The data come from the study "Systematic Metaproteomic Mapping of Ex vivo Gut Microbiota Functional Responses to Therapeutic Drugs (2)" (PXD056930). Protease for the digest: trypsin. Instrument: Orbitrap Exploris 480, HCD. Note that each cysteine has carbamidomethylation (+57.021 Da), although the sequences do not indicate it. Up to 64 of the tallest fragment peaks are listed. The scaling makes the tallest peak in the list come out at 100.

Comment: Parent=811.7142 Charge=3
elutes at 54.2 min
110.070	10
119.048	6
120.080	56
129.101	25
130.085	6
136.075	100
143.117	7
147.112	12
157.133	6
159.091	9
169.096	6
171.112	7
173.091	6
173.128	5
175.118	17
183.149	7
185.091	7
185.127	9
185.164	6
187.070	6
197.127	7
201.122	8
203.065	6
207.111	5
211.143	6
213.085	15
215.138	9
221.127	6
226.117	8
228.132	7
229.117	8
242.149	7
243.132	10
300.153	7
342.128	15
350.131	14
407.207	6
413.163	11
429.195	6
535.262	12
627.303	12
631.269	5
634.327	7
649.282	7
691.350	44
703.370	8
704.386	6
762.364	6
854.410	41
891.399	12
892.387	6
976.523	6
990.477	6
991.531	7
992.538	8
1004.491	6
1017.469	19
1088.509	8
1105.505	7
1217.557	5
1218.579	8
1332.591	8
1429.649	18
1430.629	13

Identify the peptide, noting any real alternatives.
SDFLGELEIPDEAYYGVQTMR, 99%

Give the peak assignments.
| m/z | ion |
|---|---|
| 120.080 | F immonium |
| 136.075 | Y immonium |
| 143.117 | int LG-CO |
| 171.112 | int LG |
| 175.118 | y1 |
| 183.149 | int IP-CO |
| 185.091 | int PD-CO |
| 187.070 | int GE |
| 203.065 | b2 |
| 211.143 | int IP |
| 213.085 | int PD |
| 215.138 | int EL-CO |
| 228.132 | int VQ |
| 243.132 | int EL |
| 300.153 | int LGE |
| 342.128 | int PDE |
| 350.131 | b3 |
| 407.207 | y3 |
| 413.163 | int PDEA |
| 429.195 | int GELE |
| 535.262 | y4 |
| 631.269 | b6-H2O |
| 634.327 | y5 |
| 649.282 | b6 |
| 691.350 | y6 |
| 762.364 | b7 |
| 854.410 | y7 |
| 891.399 | b8 |
| 1004.491 | b9 |
| 1017.469 | y8 |
| 1088.509 | y9 |
| 1217.557 | y10 |
| 1332.591 | y11 |
| 1429.649 | y12 |

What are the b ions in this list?
b2, b3, b6, b7, b8 and b9.

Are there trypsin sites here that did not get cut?
None present.

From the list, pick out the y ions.
y1, y3, y4, y5, y6, y7, y8, y9, y10, y11 and y12.